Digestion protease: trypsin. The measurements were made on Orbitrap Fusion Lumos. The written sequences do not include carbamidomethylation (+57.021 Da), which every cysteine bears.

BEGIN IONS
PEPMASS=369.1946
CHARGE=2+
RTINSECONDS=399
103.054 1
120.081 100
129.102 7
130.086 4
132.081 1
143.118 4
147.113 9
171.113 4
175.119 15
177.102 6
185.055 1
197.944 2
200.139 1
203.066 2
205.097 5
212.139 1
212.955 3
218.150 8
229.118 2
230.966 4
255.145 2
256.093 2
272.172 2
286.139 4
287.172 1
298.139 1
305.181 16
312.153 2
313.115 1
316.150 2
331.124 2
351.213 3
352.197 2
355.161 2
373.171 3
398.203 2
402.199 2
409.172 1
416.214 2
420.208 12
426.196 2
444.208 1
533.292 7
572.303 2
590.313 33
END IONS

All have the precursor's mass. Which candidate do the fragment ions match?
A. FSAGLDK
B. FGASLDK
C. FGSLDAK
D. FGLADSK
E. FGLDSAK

Candidate E.

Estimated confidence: 99%
Assignments: 147.113 is y1, 218.150 is y2, 305.181 is y3, 420.208 is y4, 533.292 is y5, 590.313 is y6, 205.097 is b2, 129.102 is y1-H2O, 130.086 is y1-NH3, 200.139 is y2-H2O, 287.172 is y3-H2O, 402.199 is y4-H2O, 572.303 is y6-H2O, 177.102 is a2, 143.118 is int. GL-CO, 171.113 is int. GL, 185.055 is int. DS-H2O, 203.066 is int. DS, 229.118 is int. LD, 286.139 is int. GLD, 298.139 is int. LDS-H2O, 316.150 is int. LDS, 373.171 is int. GLDS, 120.081 is imm(F)